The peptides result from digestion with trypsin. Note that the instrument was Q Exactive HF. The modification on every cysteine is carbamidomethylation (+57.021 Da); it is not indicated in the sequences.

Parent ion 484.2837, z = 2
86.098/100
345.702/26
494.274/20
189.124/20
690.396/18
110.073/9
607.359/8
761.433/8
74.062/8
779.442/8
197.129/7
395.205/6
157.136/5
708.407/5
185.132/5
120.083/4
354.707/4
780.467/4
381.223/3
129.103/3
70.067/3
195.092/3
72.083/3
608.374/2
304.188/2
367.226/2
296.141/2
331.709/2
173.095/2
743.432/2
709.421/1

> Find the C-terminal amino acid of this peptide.
The residue is glycine (G).

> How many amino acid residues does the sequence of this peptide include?
10 residues long.

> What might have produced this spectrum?
HGTVVLTALG (0.99)

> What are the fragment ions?
immonium L/I 86.098
b(7)-H2O++ 345.702
b(5) 494.274
y(2) 189.124
b(7)-H2O 690.396
immonium H 110.073
b(6) 607.359
b(8)-H2O 761.433
b(8) 779.442
b(4) 395.205
b(7) 708.407
b(7)++ 354.707
b(8)-H2O++ 381.223
immonium V 72.083

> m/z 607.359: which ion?
The ion b(6) gives the peak at m/z 607.359; it corresponds to the first 6 residues (HGTVVL), charge 1+.

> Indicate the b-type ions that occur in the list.
b4, b5, b6, b7 and b8.